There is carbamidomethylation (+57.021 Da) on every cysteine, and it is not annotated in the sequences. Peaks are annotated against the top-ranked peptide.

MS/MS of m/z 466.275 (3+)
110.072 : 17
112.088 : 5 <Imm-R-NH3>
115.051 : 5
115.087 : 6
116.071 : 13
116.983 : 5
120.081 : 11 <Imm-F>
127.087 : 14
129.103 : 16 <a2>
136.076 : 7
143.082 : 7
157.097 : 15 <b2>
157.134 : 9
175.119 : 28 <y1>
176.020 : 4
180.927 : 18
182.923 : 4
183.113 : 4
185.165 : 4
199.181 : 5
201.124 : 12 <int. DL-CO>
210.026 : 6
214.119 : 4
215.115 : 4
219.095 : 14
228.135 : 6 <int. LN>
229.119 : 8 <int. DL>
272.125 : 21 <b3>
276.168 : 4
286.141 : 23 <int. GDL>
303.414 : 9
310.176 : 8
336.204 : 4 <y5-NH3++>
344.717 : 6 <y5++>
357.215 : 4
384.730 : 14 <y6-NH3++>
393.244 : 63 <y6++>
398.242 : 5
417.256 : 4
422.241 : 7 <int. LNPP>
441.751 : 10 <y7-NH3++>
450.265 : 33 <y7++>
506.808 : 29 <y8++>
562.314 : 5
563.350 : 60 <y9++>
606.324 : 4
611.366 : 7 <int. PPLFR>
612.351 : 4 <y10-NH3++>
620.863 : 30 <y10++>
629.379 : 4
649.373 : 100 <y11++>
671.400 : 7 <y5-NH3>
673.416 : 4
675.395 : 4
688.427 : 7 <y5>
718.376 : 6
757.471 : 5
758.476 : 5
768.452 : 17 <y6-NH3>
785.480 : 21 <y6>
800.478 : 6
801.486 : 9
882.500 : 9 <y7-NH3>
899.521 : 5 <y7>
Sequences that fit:
1. VGDLLNPPLFRR, 0.99
Chemical formula: C64H105N19O16 | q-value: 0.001 | Protein: Adenylosuccinate synthetase (purA, A0A0S4KRV6) | Location: 148-159 | Taxon: Candidatus Nitrospira | Observed mass: 1395.803 Da | Residues whose order the peaks leave open: P8-R11

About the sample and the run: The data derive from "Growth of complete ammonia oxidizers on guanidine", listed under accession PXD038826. Species sampled: Candidatus Nitrospira inopinata. Enzyme used for proteolysis: trypsin. For these measurements the instrument was Q Exactive HF and fragmentation was done by HCD.